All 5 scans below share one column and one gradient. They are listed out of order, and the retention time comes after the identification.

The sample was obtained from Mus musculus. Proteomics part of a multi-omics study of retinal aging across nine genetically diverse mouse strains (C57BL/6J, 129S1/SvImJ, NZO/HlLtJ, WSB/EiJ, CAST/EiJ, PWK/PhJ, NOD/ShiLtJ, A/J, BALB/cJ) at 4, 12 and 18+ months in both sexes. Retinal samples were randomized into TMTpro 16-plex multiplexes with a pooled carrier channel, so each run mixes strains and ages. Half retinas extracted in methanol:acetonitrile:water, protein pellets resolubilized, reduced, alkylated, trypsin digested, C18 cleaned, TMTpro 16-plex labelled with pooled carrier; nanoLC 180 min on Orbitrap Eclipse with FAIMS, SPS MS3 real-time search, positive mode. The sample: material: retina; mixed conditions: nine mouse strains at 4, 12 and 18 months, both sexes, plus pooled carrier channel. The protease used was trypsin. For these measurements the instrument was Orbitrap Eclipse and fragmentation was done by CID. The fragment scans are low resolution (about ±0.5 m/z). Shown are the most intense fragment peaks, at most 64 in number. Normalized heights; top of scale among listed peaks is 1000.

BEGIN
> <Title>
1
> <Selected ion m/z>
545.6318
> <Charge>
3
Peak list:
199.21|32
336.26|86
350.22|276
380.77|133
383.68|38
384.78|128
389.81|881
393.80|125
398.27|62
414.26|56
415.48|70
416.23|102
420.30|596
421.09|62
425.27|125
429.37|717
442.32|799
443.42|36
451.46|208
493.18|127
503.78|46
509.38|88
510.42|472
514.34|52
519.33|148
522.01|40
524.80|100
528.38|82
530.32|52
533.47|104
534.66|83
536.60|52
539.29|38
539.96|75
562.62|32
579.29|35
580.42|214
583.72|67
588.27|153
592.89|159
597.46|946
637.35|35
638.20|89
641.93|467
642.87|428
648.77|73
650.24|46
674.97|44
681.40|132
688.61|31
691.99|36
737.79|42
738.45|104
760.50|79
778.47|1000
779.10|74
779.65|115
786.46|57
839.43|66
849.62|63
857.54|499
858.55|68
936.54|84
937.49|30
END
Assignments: {"451.46": "y1 +K(+304.21)", "580.42": "y2 +E", "778.47": "y4 +PT", "389.81": "y4^2", "849.62": "y5 +A", "425.27": "y5^2", "936.54": "y6 +S", "597.46": "y8^2 +PC(+57.02)", "442.32": "b1 +(+304.21)-H", "539.29": "b2 +P", "350.22": "b3^2 +C(+57.02)", "786.46": "b4 +S", "393.80": "b4^2", "857.54": "b5 +A", "429.37": "b5^2", "528.38": "b7^2 +PT", "592.89": "b8^2 +E", "760.50": "y4-18", "380.77": "y4-18^2", "384.78": "b4-18^2", "839.43": "b5-18", "420.30": "b5-18^2", "519.33": "b7-18^2", "414.26": "a1", "681.40": "y3 or b3-18", "443.42": "b1 13C", "858.55": "b5 13C", "937.49": "y6 13C"}
Proposed sequence: (+304.21)-HPC(+57.02)SAPTEK(+304.21)
Confidence in the match: near certain
Other candidates: n/a
Elution time: 29.5 minutes

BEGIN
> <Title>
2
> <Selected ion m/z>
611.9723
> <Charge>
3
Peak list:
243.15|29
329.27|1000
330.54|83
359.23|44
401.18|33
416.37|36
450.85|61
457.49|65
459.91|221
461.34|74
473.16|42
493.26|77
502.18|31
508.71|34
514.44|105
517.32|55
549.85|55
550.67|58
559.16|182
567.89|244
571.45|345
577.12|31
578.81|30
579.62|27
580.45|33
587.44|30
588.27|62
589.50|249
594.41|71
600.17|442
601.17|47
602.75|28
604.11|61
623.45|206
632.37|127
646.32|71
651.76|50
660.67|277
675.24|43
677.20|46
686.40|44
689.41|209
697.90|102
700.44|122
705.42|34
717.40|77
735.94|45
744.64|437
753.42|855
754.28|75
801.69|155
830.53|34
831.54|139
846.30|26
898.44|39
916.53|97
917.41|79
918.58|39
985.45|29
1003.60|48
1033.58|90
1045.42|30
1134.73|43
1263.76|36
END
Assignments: {"329.27": "y3 +PGR", "457.49": "y4 +Q", "514.44": "y5 +G", "571.45": "y6 +G", "700.44": "y7 +E", "916.53": "y9 +DT", "1003.60": "y10 +S", "461.34": "b2 +(+304.21)-GV", "589.50": "b3 +Q", "717.40": "b5 +AG", "831.54": "b6 +N", "459.91": "b7^2 +S", "1033.58": "b8 +D", "1134.73": "b9 +T", "567.89": "b9^2", "1263.76": "b10 +E", "632.37": "b10^2", "689.41": "b12^2 +GG", "753.42": "b13^2 +Q", "830.53": "b15^2 +PG", "744.64": "b13-18^2", "559.16": "b9-18^2 or y11^2", "623.45": "y13^2 or b10-18^2", "660.67": "b4 or b11^2", "801.69": "y8 or b14^2"}
Proposed sequence: (+304.21)-GVQAGNSDTEGGQPGR
Confidence in the match: near certain
Other candidates: n/a
Elution time: 29.9 minutes

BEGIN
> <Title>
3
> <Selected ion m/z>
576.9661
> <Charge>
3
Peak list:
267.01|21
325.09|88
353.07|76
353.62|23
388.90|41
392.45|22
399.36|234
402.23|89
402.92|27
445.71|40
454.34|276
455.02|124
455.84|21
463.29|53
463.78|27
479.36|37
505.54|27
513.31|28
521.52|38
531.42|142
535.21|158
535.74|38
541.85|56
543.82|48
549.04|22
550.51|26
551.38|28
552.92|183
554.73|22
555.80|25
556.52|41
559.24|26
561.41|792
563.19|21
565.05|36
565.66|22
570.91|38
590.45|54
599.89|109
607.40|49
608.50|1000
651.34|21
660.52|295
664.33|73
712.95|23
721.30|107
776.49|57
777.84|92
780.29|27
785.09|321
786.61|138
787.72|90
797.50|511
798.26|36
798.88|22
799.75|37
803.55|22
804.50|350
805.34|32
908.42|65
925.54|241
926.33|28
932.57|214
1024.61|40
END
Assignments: {"402.23": "y3 +NIR", "531.42": "y4 +E", "660.52": "y5 +E", "797.50": "y6 +H", "399.36": "y6^2", "925.54": "y7 +Q", "463.29": "y7^2", "1024.61": "y8 +V", "561.41": "y9^2 +P", "392.45": "b1 +(+304.21)-S", "479.36": "b2 +S", "608.50": "b3 +E", "804.50": "b5 +PV", "932.57": "b6 +Q", "535.21": "b7^2 +H", "599.89": "b8^2 +E", "721.30": "b10^2 +EN", "777.84": "b11^2 +I", "454.34": "y7-18^2", "786.61": "b5-18", "787.72": "b5-18 13C", "805.34": "b5 13C"}
Proposed sequence: (+304.21)-SSEPVQHEENIR
Confidence in the match: near certain
Other candidates: n/a
Elution time: 28.6 minutes

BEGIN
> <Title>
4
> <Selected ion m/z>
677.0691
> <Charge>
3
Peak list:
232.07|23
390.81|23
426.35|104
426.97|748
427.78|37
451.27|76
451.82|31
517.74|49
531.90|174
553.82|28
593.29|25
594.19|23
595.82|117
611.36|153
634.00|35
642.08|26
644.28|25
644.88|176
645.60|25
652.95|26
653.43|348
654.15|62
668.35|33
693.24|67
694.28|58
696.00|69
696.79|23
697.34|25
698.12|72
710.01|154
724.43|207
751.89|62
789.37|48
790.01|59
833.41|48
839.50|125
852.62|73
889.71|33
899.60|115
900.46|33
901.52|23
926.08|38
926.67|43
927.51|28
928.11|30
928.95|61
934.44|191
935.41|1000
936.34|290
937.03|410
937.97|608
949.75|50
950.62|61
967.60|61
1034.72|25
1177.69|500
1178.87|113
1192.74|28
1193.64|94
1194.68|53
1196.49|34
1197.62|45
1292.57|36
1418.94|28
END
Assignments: {"451.27": "y1 +K(+304.21)", "611.36": "y2 +C(+57.02)", "724.43": "y3 +I", "839.50": "y4 +D", "967.60": "y5 +Q", "1177.69": "y7 +PL", "1292.57": "y8 +D", "852.62": "b2 +(+304.21)-K(+304.21)D", "426.97": "b2^2", "949.75": "b3 +P", "595.82": "b5^2 +LQ", "653.43": "b6^2 +D", "1418.94": "b7 +I", "710.01": "b7^2", "790.01": "b8^2 +C(+57.02)", "531.90": "b4^2 or y6-18^2", "1178.87": "y7 13C"}
Proposed sequence: (+304.21)-K(+304.21)DPLQDIC(+57.02)K(+304.21)
Confidence in the match: near certain
Other candidates: n/a
Elution time: 70.7 minutes

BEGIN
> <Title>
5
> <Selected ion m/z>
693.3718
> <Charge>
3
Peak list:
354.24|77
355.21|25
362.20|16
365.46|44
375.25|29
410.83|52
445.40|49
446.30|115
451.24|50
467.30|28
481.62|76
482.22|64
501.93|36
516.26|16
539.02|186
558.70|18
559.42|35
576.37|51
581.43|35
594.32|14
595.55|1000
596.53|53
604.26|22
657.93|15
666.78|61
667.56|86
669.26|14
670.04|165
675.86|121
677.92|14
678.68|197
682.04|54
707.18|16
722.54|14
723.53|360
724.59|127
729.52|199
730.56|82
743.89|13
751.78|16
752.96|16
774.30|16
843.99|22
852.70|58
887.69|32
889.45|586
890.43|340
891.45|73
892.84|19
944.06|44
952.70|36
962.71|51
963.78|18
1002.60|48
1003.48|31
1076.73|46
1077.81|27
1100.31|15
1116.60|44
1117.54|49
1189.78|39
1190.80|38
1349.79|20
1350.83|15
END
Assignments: {"375.25": "y3 +SLR", "729.52": "y6 +PQE", "365.46": "y6^2", "889.45": "y7 +C(+57.02)", "1002.60": "y8 +I", "501.93": "y8^2", "1116.60": "y9 +N", "678.68": "y12^2 +PAA", "576.37": "b3 +(+304.21)-SAL", "723.53": "b4 +F", "962.71": "b7 +PAA", "1076.73": "b8 +N", "539.02": "b8^2", "1189.78": "b9 +I", "595.55": "b9^2", "1349.79": "b10 +C(+57.02)", "675.86": "b10^2", "852.70": "b13^2 +PQE", "952.70": "b15^2 +SL", "446.30": "b6^2 or b2-17", "724.59": "b4 13C", "730.56": "y6 13C", "890.43": "y7 13C", "963.78": "b7 13C", "1003.48": "y8 13C", "1077.81": "b8 13C", "1350.83": "b10 13C"}
Proposed sequence: (+304.21)-SALFPAANIC(+57.02)PQESLR
Confidence in the match: near certain
Other candidates: n/a
Elution time: 96.0 minutes